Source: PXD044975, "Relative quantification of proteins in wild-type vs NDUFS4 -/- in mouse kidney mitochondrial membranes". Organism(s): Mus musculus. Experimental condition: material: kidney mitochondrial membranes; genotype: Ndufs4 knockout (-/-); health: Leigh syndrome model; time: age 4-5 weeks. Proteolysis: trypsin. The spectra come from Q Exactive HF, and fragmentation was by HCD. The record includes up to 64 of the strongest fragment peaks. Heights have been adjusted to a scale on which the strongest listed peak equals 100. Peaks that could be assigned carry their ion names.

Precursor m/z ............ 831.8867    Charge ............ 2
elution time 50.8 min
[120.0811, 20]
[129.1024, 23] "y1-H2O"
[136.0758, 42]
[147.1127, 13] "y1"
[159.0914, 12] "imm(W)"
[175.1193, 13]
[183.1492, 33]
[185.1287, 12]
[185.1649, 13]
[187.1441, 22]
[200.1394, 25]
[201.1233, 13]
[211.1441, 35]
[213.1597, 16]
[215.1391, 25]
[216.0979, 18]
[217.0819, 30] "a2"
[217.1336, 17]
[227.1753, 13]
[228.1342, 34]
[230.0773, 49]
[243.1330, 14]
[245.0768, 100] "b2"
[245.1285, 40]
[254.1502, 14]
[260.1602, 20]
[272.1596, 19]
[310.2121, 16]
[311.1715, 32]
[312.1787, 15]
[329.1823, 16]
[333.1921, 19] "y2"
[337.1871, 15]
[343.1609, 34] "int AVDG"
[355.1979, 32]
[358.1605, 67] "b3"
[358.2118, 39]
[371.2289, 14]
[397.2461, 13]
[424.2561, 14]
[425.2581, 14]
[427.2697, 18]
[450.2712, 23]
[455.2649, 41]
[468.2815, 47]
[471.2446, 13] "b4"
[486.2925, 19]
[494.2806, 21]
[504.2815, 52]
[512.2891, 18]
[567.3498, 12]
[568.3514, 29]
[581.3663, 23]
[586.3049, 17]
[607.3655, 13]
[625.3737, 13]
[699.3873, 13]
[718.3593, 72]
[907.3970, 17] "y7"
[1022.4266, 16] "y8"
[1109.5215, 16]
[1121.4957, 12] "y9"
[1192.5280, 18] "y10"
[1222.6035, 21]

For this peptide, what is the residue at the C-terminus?
Lysine, i.e. K.

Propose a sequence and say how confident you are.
{"DELLAVDGQEMEWK": 0.99}

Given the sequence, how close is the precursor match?
theoretical_mz=831.8876; error=-1.1 ppm.

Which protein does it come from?
Electrogenic sodium bicarbonate cotransporter 1 (Slc4a4, O88343), residues 113 to 126.

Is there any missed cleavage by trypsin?
Zero missed sites.

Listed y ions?
y1, y2, y7, y8, y9 and y10.